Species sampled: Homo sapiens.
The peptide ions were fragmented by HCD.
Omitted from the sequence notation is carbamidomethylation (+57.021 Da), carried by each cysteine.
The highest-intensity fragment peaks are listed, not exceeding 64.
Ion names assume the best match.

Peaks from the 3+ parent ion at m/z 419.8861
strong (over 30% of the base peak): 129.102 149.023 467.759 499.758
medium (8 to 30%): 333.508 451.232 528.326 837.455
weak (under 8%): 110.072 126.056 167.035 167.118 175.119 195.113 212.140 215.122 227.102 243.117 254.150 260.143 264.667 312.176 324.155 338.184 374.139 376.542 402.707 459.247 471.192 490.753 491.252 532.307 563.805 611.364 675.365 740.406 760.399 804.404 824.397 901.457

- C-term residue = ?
  Arginine (R).

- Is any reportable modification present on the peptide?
  Modified: yes (oxidation on M6).

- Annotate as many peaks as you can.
  PP-CO internal (167.118); y1+ (175.119); PP internal (195.113); PE internal (227.102); b2-NH3+ (243.117); b2+ (260.143); y4++ (264.667); PPE internal (324.155); y8+++ (333.508); y5++ (338.184); PEM(ox) internal (374.139); y6++ (402.707); y7++ (451.232); y8-CH4SO++ (467.759); PPEM(ox) internal (471.192); y8-H2O++ (490.753); y8-H2O++ isotope (491.252); y8++ (499.758); y4+ (528.326); y9++ (563.805); y5-CH4SO+ (611.364); y5+ (675.365); y6-CH4SO+ (740.406); y6+ (804.404); y7-CH4SO+ (837.455); y7+ (901.457)

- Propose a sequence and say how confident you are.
  MKPPEM(ox)PQKR
Certainty: secure, 99%